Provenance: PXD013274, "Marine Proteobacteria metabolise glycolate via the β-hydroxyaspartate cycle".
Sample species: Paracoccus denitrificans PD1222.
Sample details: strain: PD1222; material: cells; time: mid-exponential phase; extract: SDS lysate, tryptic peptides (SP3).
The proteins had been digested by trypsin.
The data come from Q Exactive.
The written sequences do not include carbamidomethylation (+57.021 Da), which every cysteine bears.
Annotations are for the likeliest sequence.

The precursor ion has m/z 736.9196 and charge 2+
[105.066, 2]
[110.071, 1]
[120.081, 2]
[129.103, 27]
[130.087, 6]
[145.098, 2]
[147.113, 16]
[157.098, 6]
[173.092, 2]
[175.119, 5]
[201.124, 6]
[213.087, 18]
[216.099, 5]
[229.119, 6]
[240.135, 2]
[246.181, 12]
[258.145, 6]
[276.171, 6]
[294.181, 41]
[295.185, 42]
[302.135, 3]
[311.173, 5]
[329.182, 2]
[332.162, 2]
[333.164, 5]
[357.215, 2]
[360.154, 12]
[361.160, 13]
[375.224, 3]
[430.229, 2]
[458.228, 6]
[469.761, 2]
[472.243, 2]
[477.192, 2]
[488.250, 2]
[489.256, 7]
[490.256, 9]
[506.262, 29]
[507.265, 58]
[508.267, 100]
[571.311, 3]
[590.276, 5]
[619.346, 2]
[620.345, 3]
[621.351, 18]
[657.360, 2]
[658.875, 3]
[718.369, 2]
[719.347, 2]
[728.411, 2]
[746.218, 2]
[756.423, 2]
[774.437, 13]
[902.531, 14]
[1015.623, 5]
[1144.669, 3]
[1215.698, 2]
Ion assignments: 147.113: y1 +K | 246.181: y2 +V | 375.224: y3 +E | 774.437: y7 | 902.531: y8 +K | 1015.623: y9 +I | 1144.669: y10 +E | 1215.698: y11 +A | 658.875: y12(2+) +T | 157.098: b2 +GV | 258.145: b3 +T | 329.182: b4 +A | 458.228: b5 +E | 571.311: b6 +I | 756.423: b8 +KG | 130.087: y1-17 | 357.215: y3-18 | 240.135: b3-18 | 311.173: b4-18 | 129.103: a2 | 430.229: a5 | 728.411: precursor-17(2+) | 302.135: int TAE | 472.243: int QTIE
Leading candidate: GVTAEIKGQTIEVK
Confidence: secure
Alternatives: n/a
Modified residues: none
Molecular formula: C64H113N17O22
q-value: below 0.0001
Protein match: Large ribosomal subunit protein uL6 (rplF, A1B042)
Protein positions: 14-27
Taxon: Paracoccus denitrificans
Residues whose order the peaks leave open: G1-V2, Q9-I11